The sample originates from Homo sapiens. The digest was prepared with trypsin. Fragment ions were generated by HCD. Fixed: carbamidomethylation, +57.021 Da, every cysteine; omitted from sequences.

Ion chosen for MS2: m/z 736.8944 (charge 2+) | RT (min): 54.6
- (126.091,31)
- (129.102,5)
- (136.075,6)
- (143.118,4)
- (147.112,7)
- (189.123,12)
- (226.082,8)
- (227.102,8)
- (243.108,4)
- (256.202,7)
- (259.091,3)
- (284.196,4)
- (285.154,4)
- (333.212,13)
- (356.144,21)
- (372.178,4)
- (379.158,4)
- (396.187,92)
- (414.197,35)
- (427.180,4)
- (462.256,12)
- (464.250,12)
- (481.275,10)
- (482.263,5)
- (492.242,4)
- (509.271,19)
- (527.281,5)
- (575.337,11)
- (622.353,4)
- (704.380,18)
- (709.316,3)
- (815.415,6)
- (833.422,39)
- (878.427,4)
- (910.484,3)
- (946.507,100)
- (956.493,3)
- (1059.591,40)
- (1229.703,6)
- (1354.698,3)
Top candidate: ENK[Acetyl]ILEEIESVK - 90%; alternatively [Acetyl]-ENKILEEIESVK - 10%
Same sequence; the site is what is uncertain.
PTMs: acetylation on K3 | Calculated mass: 1471.7770 Da | Share of listed intensity explained: 82% | Neutral mass: 1471.774 Da | Residues the ladder does not order: E1-N2, S10-V11
Peak annotations (top candidate): y1+ (147.112), y3+ (333.212), y4+ (462.256), y5+ (575.337), y6+ (704.380), y7+ (833.422), y8+ (946.507), y9+ (1059.591), y10+ (1229.703), b3+ (414.197), b4+ (527.281), y1-H2O+ (129.102), y7-H2O+ (815.415), b2-H2O+ (226.082), b3-H2O+ (396.187), b4-H2O+ (509.271), b5-H2O+ (622.353), K[Acetyl]I-CO internal (256.202), EE internal (259.091), K[Acetyl]I internal (284.196), NK[Acetyl] internal (285.154), LEE internal (372.178), Imm-K(ac)-NH3 (126.091), Imm-K(ac) (143.118)